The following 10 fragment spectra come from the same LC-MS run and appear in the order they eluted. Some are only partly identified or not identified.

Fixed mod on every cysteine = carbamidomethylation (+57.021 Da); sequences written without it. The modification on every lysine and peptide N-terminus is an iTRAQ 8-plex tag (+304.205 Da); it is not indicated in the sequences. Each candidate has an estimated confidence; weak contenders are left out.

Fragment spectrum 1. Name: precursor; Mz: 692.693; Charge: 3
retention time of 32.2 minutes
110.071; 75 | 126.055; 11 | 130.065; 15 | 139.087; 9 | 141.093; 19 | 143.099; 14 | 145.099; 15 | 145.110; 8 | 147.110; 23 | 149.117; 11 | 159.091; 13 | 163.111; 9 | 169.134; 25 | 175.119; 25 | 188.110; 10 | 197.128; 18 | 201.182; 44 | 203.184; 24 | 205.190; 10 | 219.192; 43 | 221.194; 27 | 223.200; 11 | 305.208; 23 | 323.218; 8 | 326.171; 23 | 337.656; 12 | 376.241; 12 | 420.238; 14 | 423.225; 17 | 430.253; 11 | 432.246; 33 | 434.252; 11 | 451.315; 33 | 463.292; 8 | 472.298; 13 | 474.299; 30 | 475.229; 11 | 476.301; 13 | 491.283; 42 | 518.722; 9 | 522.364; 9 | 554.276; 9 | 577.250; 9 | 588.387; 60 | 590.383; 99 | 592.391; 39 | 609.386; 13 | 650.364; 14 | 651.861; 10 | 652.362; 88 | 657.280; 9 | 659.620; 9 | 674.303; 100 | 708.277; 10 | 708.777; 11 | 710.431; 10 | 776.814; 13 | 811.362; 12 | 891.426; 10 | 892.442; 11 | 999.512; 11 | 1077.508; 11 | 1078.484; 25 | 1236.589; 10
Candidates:
#1 DHSFTGWTETSAK isolated at M+1, 0.90
Mods: only the fixed ones; Molecular formula: C78[13C]14H139N23[15N]2O29; Backbone bonds with an ion: 6 of 12; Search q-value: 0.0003
Peak assignments: 110.071 (H immonium), 159.091 (W immonium), 420.238 (b(1)), 451.315 (y(1)), 609.386 (y(3)), 710.431 (y(4)), 892.442 (b(5)), 1236.589 (b(8))

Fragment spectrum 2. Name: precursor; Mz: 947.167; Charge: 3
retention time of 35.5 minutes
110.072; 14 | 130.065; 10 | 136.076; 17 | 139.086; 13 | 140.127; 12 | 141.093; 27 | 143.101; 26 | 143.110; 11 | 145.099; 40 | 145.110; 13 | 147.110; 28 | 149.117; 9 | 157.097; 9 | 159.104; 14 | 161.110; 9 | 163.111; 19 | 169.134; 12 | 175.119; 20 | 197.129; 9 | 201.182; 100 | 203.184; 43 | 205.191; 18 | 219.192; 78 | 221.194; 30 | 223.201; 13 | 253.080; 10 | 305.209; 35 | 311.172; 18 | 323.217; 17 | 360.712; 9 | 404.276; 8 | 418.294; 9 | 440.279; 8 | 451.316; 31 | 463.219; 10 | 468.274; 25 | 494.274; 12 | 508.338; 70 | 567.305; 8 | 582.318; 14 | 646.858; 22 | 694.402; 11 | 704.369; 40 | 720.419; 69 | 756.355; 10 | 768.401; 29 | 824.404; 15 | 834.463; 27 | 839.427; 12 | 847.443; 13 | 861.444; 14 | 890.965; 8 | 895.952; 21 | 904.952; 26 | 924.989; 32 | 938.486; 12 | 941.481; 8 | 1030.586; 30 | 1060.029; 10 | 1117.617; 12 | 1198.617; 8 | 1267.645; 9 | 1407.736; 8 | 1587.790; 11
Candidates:
#1 YNYKDDQWSPVNPDGK isolated at M+1, 0.99
Mods: only the fixed ones; Molecular formula: C107[13C]21H192N31[15N]3O38; Backbone bonds with an ion: 11 of 15; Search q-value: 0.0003
Peak assignments: 136.076 (Y immonium), 311.172 (int PVN), 360.712 (y(4)(2+)), 440.279 (a(1)), 451.316 (y(1)), 468.274 (b(1)), 508.338 (y(2)), 582.318 (b(2)), 646.858 (b(5)(2+)), 704.369 (b(6)(2+)), 720.419 (y(4)), 768.401 (b(7)(2+)), 834.463 (y(5)), 861.444 (b(8)(2+)), 895.952 (b(9)-18(2+)), 904.952 (b(9)(2+)), 1030.586 (y(7)), 1060.029 (b(12)(2+)), 1117.617 (y(8)), 1407.736 (b(6))

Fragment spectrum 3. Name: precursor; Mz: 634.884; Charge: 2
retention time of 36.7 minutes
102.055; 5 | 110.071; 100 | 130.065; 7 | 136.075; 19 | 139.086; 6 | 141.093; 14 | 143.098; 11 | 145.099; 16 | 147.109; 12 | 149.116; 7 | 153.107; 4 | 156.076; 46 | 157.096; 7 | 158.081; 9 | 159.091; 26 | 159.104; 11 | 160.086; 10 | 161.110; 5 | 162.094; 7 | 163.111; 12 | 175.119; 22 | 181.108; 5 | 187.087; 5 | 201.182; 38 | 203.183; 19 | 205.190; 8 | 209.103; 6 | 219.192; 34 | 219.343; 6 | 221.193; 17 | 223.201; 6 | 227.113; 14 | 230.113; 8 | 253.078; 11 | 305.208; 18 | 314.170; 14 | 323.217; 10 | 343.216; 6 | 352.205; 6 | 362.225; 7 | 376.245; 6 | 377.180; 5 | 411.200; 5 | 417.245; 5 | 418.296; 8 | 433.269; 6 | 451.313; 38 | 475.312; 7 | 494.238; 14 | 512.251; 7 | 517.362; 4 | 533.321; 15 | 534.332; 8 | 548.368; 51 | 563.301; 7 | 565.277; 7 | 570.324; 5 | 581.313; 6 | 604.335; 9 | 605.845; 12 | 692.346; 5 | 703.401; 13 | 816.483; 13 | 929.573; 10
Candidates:
#1 QGNVLLIAH, 0.99
Mods: only the fixed ones; Molecular formula: C50[13C]7H97N16[15N]O15; Backbone bonds with an ion: 7 of 8; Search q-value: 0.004
Peak assignments: 110.071 (H immonium), 156.076 (y(1)), 209.103 (y(2)-18), 227.113 (y(2)), 433.269 (b(1)), 604.335 (b(3)), 703.401 (b(4)), 816.483 (b(5)), 929.573 (b(6))

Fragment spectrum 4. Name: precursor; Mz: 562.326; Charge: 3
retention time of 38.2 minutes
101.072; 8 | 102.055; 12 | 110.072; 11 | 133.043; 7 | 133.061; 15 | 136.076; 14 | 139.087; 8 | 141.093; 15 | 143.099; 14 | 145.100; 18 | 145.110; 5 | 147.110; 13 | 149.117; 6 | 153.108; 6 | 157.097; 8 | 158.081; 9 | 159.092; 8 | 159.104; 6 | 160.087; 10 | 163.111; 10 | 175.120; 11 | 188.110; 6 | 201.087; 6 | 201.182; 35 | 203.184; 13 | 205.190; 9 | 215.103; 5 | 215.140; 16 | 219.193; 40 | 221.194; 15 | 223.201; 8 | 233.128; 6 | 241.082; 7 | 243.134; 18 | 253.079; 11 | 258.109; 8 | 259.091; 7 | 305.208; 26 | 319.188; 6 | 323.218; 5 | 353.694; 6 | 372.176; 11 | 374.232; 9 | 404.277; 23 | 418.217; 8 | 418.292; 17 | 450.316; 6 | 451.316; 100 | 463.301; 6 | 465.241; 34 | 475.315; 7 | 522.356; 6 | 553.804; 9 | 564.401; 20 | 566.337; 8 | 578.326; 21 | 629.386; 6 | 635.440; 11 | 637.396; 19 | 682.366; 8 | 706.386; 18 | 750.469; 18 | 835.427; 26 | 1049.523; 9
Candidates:
#1 CLQEVDALK isolated at M+1, 0.99
Mods: only the fixed ones; Molecular formula: C59[13C]14H126N18[15N]2O22S; Backbone bonds with an ion: 8 of 8; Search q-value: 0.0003
Peak assignments: 101.072 (Q immonium), 102.055 (E immonium), 133.043 (C(cam) immonium), 451.316 (y(1)), 465.241 (b(1)), 564.401 (y(2)), 578.326 (b(2)), 635.440 (y(3)), 706.386 (b(3)), 750.469 (y(4)), 835.427 (b(4)), 1049.523 (b(6))

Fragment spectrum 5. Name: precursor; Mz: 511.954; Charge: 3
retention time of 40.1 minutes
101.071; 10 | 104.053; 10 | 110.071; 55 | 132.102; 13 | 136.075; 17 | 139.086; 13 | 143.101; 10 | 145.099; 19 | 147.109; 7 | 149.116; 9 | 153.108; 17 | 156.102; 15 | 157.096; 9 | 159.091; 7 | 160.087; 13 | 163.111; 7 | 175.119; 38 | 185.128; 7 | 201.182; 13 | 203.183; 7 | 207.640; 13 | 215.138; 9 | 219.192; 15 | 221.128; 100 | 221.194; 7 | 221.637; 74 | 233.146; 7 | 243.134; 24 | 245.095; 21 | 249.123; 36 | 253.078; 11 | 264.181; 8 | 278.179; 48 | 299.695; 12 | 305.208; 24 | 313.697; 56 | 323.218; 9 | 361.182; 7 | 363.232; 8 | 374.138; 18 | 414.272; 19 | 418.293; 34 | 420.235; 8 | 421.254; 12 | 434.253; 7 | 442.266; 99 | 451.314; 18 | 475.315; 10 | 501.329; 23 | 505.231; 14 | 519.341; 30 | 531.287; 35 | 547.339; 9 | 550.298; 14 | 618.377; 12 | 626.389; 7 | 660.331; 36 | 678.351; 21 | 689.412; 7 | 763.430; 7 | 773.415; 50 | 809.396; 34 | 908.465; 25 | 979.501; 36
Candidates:
#1 HIAVMQEFVR, 0.75
Peak assignments: 101.071 (Q immonium), 104.053 (M immonium), 110.071 (H immonium), 175.119 (y(1)), 185.128 (int IA), 221.637 (b(1)(2+)), 278.179 (b(2)(2+)), 313.697 (b(3)(2+)), 363.232 (b(4)(2+)), 414.272 (a(1)), 421.254 (y(3)), 442.266 (b(1)), 550.298 (y(4)), 626.389 (b(3)), 660.331 (y(5)-18), 678.351 (y(5)), 809.396 (y(6)), 908.465 (y(7)), 979.501 (y(8))

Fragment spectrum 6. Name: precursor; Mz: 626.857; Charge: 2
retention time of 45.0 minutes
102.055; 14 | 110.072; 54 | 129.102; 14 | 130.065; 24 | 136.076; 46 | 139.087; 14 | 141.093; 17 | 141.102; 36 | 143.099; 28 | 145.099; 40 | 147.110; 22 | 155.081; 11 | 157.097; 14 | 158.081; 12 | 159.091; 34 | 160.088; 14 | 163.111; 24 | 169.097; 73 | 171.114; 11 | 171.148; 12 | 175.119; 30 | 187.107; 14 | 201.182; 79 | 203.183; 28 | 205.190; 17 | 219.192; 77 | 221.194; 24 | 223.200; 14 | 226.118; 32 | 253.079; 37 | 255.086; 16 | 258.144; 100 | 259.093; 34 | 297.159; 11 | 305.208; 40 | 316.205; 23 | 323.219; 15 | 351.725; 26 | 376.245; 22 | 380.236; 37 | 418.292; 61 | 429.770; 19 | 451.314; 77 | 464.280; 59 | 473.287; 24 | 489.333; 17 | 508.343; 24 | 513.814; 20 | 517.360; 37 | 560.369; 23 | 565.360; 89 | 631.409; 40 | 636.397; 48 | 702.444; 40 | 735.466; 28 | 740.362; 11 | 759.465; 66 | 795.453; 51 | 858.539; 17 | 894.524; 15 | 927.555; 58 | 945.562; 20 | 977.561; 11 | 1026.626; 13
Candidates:
#1 LVYDVTPAA, 0.98
Mods: only the fixed ones; Molecular formula: C51[13C]7H93N12[15N]O17; Backbone bonds with an ion: 5 of 8; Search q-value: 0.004
Peak assignments: 136.076 (Y immonium), 258.144 (y(3)), 418.292 (b(1)), 517.360 (b(2)), 795.453 (b(4)), 894.524 (b(5)), 977.561 (b(6)-18)

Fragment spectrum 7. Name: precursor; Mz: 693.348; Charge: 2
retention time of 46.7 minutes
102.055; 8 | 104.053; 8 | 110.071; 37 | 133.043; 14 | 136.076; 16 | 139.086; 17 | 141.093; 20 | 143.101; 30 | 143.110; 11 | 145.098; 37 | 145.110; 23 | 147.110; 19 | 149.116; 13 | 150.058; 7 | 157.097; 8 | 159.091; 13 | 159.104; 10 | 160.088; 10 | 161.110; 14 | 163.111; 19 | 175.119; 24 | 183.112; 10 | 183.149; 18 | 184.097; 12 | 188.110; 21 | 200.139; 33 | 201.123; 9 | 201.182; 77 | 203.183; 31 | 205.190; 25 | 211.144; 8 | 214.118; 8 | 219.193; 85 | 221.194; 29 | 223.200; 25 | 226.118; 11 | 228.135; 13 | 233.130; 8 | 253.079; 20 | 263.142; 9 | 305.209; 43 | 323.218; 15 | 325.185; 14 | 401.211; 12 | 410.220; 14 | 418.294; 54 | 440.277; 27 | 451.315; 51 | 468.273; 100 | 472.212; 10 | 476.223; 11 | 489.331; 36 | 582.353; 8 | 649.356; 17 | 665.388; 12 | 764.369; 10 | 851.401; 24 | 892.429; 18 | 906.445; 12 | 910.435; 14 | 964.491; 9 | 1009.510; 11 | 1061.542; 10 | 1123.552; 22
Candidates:
#1 LACCTVNIM, 0.85
Mods: only the fixed ones; Molecular formula: C50[13C]7H100N15[15N]O17S3; Backbone bonds with an ion: 7 of 8; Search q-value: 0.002
Peak assignments: 104.053 (M immonium), 133.043 (C(cam) immonium), 150.058 (y(1)), 263.142 (y(2)), 305.209 (whole tag), 418.294 (b(1)), 489.331 (b(2)), 649.356 (b(3)), 892.429 (b(5)-18), 910.435 (b(5)), 1009.510 (b(6)), 1123.552 (b(7))

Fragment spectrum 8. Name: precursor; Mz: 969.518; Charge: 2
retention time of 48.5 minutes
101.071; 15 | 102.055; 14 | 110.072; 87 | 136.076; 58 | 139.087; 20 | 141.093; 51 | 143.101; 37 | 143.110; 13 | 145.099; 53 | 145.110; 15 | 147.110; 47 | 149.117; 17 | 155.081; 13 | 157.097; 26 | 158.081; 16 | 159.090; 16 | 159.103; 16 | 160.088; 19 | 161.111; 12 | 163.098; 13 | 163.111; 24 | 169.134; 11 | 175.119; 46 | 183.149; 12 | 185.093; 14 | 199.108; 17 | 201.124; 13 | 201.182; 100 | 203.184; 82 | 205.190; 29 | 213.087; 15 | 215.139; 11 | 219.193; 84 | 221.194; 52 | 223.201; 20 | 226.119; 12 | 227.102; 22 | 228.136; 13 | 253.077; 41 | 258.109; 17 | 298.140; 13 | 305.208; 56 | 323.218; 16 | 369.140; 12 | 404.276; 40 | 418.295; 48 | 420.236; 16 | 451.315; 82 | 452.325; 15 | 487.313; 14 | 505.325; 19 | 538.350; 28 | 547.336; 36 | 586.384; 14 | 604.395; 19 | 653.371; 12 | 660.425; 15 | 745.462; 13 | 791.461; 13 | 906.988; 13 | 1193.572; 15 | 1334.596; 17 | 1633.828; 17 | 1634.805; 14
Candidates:
#1 IEISDDTDFFK, 0.45
Peak assignments: 102.055 (E immonium), 418.295 (b(1)), 451.315 (y(1)), 547.336 (b(2)), 660.425 (b(3)), 745.462 (y(3)), 1193.572 (b(8))

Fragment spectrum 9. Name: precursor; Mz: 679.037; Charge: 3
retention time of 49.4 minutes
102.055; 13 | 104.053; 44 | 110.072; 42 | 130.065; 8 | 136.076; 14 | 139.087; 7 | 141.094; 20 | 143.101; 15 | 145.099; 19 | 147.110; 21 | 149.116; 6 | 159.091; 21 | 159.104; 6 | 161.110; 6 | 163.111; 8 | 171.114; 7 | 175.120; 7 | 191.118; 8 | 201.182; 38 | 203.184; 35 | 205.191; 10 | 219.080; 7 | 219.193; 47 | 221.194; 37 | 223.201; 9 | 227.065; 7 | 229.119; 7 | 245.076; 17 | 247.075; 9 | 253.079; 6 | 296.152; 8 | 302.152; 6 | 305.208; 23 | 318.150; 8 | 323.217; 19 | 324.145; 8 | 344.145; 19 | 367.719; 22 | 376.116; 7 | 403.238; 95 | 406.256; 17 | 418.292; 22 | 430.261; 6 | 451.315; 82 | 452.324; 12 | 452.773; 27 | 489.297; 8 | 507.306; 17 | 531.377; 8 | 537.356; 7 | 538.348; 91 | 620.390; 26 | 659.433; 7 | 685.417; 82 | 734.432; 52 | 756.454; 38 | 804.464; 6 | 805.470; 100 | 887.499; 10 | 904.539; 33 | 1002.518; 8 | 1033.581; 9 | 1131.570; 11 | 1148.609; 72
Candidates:
#1 TTLNAVEDMAFSK, 0.99
Mods: only the fixed ones; Molecular formula: C75[13C]14H147N21[15N]2O28S; Backbone bonds with an ion: 12 of 12; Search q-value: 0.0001
Peak assignments: 102.055 (E immonium), 104.053 (M immonium), 171.114 (int AV), 219.080 (int DM-28), 227.065 (int ED-18), 229.119 (int VE), 245.076 (int ED), 247.075 (int DM), 344.145 (int VED), 376.116 (int EDM), 406.256 (b(1)), 451.315 (y(1)), 489.297 (b(2)-18), 507.306 (b(2)), 538.348 (y(2)), 620.390 (b(3)), 685.417 (y(3)), 734.432 (b(4)), 756.454 (y(4)), 805.470 (b(5)), 887.499 (y(5)), 904.539 (b(6)), 1002.518 (y(6)), 1033.581 (b(7)), 1131.570 (y(7)), 1148.609 (b(8))

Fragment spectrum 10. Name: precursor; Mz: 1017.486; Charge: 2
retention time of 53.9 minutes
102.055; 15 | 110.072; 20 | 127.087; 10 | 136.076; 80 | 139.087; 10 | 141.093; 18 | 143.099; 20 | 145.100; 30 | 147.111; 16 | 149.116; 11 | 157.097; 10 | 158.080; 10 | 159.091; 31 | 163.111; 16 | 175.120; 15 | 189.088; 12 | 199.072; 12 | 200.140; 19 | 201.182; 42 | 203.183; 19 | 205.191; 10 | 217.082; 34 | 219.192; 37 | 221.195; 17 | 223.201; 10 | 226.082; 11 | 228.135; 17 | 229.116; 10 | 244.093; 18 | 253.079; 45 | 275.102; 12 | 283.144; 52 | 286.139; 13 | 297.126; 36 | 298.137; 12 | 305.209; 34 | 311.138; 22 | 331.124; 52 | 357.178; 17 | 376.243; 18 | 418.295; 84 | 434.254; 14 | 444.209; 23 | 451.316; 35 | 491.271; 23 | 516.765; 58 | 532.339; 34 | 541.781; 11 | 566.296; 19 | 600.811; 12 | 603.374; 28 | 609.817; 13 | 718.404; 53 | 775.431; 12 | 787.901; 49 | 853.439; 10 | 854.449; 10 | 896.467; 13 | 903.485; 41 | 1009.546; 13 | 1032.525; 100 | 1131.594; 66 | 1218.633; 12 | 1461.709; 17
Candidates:
#1 INADGQEVSENLYFM, 0.99
Mods: only the fixed ones; Molecular formula: C82[13C]7H136N21[15N]O30S; Backbone bonds with an ion: 11 of 14; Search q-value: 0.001
Peak assignments: 102.055 (E immonium), 136.076 (Y immonium), 244.093 (int ADG), 297.126 (y(2)), 331.124 (int SEN), 357.178 (int QEV), 418.295 (b(1)), 444.209 (int QEVS), 532.339 (b(2)), 603.374 (b(3)), 718.404 (b(4)), 775.431 (b(5)), 903.485 (b(6)), 1032.525 (b(7)), 1131.594 (b(8)), 1218.633 (b(9)), 1461.709 (b(11))

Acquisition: The sample was taken from Penaeus vannamei. Sample conditions: material: hepatopancreas; treatment: white spot syndrome virus infection; time: 12 h post infection. The protease used was trypsin. The instrument in this experiment was Q Exactive HF.